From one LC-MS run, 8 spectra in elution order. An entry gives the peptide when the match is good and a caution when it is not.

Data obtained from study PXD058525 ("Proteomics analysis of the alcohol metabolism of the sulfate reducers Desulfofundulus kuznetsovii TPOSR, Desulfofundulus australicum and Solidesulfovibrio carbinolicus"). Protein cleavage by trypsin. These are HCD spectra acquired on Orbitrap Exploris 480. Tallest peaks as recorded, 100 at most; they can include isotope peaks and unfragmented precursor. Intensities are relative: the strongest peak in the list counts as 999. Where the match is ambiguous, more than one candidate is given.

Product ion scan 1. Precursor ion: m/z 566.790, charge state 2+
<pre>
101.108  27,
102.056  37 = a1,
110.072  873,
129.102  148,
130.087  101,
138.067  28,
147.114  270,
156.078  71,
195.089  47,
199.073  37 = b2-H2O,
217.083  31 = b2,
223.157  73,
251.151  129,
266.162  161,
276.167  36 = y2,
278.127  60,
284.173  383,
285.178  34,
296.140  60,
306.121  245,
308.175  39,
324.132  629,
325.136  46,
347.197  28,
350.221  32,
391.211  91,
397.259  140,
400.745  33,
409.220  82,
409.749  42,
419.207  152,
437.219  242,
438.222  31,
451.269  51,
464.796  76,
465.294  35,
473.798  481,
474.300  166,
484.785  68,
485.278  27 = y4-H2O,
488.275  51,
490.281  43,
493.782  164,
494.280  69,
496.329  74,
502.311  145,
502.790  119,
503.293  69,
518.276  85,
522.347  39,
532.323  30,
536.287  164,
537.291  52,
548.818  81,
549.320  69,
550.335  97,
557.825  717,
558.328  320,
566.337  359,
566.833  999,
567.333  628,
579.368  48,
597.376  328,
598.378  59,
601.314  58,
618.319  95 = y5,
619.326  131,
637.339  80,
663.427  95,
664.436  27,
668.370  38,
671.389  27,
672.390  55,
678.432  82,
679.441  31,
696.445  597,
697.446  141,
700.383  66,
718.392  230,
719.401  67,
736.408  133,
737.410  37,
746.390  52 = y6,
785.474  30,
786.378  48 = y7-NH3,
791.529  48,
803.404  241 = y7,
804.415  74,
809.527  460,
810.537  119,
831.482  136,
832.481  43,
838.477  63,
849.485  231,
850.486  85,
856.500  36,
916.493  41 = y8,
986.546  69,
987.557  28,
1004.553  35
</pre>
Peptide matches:
  ESLGQDQVTR 90%
Theoretical neutral mass: 1131.5520 Da
Probably mixed in: EGHLVTVLHK, charge 2, m/z 566.83; its peaks: 147.11 y1 | 284.17 y2 | 324.13 b3 | 397.26 y3 | 437.22 b4 | 496.33 y4 | 536.29 b5 | 597.38 y5 | 637.34 b6 | 696.45 y6 | 736.41 b7 | 809.53 y7 | 849.49 b8 | 986.55 b9

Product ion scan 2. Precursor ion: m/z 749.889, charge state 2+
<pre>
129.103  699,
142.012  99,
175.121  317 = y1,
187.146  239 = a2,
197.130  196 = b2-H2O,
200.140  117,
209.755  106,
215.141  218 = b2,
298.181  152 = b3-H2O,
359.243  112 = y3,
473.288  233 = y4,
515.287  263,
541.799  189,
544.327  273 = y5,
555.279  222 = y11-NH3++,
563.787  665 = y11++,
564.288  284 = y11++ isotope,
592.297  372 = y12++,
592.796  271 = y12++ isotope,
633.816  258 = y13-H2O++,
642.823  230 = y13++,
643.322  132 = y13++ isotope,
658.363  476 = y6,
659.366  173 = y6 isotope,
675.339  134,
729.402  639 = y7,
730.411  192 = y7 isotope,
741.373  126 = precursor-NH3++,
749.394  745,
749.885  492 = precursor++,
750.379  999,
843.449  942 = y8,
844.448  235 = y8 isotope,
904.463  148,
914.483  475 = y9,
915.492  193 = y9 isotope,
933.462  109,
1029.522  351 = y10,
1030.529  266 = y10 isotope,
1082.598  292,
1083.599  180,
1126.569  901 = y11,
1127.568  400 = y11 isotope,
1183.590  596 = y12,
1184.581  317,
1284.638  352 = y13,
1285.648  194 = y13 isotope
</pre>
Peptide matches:
  LTTGPDANANANALR 99%
Theoretical neutral mass: 1497.7536 Da

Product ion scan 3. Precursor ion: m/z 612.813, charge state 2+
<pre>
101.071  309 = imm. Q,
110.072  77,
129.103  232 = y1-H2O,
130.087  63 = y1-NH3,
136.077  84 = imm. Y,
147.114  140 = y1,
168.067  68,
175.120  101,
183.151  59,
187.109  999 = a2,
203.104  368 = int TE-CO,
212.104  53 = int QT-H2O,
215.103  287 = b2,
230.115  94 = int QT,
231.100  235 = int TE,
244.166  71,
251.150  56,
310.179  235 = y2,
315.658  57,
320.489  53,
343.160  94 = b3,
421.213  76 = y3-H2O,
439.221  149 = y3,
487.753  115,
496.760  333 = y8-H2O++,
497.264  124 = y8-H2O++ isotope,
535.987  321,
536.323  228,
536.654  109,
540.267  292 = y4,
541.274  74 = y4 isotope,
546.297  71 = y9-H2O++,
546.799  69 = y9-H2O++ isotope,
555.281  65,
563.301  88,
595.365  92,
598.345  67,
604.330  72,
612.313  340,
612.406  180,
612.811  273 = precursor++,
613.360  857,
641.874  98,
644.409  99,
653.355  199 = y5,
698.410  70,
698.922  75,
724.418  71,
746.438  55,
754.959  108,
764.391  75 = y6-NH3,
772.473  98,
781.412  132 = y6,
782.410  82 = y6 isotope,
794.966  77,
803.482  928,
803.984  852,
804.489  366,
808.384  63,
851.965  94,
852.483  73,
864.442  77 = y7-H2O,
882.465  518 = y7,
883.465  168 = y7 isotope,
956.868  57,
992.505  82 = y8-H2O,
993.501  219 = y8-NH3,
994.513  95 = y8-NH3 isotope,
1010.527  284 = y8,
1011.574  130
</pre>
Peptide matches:
  DVQTQLTEYK 99%
Theoretical neutral mass: 1223.6034 Da

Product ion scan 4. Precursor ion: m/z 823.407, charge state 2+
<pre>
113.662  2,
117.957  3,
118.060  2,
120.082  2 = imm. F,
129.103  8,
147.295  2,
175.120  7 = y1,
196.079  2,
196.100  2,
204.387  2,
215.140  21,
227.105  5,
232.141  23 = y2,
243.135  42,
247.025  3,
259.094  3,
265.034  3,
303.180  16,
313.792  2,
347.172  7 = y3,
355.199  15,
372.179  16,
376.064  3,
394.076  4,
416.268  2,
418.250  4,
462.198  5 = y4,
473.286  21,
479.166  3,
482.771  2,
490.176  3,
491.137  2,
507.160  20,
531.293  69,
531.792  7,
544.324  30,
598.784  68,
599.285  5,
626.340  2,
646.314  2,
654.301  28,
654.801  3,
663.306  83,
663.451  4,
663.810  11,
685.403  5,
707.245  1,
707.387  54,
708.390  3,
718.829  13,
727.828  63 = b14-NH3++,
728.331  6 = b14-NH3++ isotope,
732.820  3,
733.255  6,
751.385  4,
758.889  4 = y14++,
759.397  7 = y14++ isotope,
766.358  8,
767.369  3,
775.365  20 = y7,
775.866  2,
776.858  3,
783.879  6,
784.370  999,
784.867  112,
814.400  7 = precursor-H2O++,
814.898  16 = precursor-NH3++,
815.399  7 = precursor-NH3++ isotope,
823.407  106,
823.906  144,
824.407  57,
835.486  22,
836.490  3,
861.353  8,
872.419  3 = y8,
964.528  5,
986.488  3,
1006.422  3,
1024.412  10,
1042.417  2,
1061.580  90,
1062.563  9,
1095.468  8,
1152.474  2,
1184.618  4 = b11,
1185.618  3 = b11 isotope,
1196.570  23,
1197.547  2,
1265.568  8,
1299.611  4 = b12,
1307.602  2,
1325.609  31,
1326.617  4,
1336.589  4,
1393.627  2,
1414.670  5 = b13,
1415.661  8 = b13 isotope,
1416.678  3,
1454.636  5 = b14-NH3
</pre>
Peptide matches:
  ENGFGRLPVVDDDGR 60%

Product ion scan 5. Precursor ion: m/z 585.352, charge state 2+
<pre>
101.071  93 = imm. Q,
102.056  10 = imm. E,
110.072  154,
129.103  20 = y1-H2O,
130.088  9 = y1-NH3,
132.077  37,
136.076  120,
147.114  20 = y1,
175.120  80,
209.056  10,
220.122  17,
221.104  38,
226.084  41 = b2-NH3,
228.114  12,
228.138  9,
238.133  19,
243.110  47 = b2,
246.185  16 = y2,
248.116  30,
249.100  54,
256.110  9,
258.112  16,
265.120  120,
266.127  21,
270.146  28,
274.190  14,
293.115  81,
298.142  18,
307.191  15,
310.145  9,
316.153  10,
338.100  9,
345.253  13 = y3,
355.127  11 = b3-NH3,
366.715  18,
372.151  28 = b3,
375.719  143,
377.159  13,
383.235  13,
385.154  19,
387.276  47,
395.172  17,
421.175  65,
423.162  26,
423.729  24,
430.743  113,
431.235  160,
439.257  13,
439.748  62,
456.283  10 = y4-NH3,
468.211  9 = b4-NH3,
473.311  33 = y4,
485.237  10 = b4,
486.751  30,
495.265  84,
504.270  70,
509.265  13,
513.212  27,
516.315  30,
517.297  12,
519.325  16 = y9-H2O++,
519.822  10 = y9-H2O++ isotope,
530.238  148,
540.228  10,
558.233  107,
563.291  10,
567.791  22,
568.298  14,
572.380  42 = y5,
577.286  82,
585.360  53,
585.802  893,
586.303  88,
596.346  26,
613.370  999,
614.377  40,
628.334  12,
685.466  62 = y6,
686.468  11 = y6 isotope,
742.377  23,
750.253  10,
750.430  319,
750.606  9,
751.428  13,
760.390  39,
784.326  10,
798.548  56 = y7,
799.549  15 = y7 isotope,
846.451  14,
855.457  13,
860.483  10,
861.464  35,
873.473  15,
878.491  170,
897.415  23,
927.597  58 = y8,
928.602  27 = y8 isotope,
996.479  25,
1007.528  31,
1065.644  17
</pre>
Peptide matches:
  NQELLVQVVK 90%
Theoretical neutral mass: 1168.6816 Da

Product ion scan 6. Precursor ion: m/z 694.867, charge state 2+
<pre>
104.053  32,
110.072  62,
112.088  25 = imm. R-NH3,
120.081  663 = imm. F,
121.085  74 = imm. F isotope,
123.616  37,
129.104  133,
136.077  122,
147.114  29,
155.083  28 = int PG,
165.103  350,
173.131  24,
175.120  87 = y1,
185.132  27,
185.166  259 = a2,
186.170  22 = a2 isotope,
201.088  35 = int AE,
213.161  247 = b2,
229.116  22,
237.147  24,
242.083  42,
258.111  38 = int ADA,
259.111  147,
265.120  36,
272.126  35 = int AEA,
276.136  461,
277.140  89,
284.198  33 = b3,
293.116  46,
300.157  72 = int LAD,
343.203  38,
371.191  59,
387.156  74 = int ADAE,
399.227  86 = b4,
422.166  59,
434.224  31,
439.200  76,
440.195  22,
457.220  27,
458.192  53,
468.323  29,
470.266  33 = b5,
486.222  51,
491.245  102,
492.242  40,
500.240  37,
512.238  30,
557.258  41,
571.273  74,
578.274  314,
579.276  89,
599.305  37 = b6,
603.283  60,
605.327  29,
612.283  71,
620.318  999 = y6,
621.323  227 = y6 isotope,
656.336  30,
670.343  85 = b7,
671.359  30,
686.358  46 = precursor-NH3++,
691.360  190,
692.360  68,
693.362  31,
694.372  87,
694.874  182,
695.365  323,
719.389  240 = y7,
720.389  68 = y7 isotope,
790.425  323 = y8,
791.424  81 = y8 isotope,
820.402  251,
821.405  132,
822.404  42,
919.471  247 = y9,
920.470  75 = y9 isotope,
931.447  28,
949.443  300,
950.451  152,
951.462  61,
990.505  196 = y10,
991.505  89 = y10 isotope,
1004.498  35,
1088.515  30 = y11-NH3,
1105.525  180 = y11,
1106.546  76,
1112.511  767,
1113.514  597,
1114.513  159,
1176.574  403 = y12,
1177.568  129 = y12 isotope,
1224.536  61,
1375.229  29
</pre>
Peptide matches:
  VLADAEAVPGFSGR 99%
Theoretical neutral mass: 1387.7096 Da
Probably mixed in: FQYEELSGGMAR, charge 2, m/z 694.32; its peaks: 276.14 b2 | 434.22 y4 | 439.20 b3 | 491.25 y5 | 578.27 y6 | 691.36 y7 | 820.40 y8 | 949.44 y9 | 1112.51 y10

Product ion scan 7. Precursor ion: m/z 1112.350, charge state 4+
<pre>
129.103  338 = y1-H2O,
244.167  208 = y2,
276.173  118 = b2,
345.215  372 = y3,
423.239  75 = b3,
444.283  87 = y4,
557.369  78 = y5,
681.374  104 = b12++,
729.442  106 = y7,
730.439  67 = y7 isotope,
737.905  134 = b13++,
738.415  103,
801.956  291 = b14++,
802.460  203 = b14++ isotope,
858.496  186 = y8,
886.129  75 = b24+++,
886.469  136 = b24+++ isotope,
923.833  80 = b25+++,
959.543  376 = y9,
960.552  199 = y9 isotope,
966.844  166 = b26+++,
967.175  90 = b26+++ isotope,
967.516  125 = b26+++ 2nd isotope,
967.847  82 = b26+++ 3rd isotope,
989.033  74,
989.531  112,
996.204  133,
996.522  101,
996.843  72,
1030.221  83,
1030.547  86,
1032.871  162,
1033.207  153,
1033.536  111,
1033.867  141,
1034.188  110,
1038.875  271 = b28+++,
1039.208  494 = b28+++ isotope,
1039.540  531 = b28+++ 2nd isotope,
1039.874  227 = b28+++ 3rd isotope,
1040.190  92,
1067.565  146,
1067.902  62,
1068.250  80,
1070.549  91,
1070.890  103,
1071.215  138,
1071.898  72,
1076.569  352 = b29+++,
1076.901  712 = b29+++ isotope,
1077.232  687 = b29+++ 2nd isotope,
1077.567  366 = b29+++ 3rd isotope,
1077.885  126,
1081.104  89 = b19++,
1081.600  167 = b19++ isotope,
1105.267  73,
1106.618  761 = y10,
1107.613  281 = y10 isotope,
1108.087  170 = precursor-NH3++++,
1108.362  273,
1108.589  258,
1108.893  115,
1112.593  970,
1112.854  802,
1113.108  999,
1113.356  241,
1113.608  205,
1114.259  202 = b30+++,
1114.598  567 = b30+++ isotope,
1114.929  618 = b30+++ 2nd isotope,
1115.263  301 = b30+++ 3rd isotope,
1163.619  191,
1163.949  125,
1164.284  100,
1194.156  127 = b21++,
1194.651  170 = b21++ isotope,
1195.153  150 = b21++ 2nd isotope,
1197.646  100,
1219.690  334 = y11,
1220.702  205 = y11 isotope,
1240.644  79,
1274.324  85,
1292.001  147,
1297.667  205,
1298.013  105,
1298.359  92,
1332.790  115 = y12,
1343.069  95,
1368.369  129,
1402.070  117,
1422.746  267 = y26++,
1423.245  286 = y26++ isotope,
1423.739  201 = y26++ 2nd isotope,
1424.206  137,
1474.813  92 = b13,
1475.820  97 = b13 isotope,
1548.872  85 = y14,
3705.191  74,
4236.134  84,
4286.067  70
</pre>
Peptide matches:
  FKFPIRTTPEGSIKPFEGKPEPGDLESELLFTETALVTPK 99%
Theoretical neutral mass: 4445.3410 Da

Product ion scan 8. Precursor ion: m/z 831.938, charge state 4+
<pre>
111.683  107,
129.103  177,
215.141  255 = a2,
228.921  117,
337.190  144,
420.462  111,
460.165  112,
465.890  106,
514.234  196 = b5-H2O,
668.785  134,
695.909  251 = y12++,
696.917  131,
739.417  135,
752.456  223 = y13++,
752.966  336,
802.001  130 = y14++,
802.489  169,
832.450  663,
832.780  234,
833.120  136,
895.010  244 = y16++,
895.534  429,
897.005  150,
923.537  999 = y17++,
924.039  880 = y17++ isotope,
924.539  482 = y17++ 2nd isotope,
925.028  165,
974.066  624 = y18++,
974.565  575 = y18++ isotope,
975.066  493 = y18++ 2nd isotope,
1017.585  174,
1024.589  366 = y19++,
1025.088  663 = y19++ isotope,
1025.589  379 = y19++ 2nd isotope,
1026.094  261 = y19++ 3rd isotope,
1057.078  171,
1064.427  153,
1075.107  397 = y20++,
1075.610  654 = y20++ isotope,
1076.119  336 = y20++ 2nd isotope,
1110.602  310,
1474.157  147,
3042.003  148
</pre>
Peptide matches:
  ELGMTGEETDITTTGGEVLGVILRDGKTYLR 90%
Theoretical neutral mass: 3323.6919 Da